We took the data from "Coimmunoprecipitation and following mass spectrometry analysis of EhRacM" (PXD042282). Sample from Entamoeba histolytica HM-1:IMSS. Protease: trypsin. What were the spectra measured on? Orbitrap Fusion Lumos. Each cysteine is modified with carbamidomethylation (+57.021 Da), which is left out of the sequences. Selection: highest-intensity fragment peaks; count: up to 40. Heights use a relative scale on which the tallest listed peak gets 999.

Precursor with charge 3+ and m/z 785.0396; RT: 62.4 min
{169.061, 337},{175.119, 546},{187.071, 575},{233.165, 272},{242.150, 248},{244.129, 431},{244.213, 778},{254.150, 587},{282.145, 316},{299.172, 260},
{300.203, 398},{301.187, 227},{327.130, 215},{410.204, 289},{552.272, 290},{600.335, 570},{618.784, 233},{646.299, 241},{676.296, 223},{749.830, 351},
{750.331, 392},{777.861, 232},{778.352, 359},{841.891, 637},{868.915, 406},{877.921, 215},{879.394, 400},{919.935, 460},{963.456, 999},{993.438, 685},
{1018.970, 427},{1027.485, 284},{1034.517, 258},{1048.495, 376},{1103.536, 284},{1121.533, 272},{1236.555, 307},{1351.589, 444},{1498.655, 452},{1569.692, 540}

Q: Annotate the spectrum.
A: 175.119 -> y(1) +R; 778.352 -> y(6); 879.394 -> y(7) +T; 993.438 -> y(8) +N; 1121.533 -> y(9) +K; 1236.555 -> y(10) +D; 618.784 -> y(10)(2+); 1351.589 -> y(11) +D; 676.296 -> y(11)(2+); 1498.655 -> y(12) +F; 749.830 -> y(12)(2+); 1569.692 -> y(13) +A; 841.891 -> y(14)(2+) +I; 919.935 -> y(16)(2+) +GV; 963.456 -> y(17)(2+) +S; 1027.485 -> y(18)(2+) +Q; 187.071 -> b(2) +EG; 646.299 -> y(5)-H2O; 1018.970 -> y(18)-NH3(2+); 169.061 -> b(2)-H2O; 282.145 -> b(3)-H2O; 410.204 -> b(4)-H2O; 242.150 -> int. IQ; 244.129 -> int. DK; 299.172 -> int. GIQ; 750.331 -> y(12)(2+) 13C

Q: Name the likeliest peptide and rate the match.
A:
1. EGIQSGVIAFDDKNTNTSWDR	very high

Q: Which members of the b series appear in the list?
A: b2.

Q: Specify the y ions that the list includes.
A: y1, y6, y7, y8, y9, y10, y11, y12, y13, y14, y16, y17 and y18.

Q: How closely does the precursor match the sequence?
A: The expected m/z is 785.0400, making the error -0.5 ppm.